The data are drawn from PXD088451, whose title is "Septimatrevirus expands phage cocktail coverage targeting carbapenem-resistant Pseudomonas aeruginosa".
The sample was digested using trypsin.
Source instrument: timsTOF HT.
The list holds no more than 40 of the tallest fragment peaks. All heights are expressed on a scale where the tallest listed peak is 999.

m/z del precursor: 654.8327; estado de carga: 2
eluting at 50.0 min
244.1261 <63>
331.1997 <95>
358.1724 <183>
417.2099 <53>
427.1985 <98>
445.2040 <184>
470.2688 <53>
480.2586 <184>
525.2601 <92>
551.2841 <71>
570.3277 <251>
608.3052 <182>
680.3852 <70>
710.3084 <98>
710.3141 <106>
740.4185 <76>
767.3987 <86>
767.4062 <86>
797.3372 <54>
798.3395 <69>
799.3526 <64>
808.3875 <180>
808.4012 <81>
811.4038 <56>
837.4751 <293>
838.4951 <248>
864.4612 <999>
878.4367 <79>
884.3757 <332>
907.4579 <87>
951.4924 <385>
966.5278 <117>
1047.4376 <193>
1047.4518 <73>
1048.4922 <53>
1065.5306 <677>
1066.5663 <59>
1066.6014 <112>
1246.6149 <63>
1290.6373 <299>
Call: (cam)-SVNSPSSISFAR
How sure: 0.65
Alternative assignments: none
Measured neutral mass: 1307.651 Da
Fragment matches:
| m/z | ion |
|---|---|
| 244.1261 | b2 |
| 358.1724 | b3 |
| 417.2099 | a4 |
| 427.1985 | b4-H2O |
| 445.2040 | b4 |
| 480.2586 | y4 |
| 680.3852 | y6 |
| 767.4062 | y7 |
| 811.4038 | b8-H2O |
| 864.4612 | y8 |
| 951.4924 | y9 |
| 1048.4922 | y10-NH3 |
| 1065.5306 | y10 |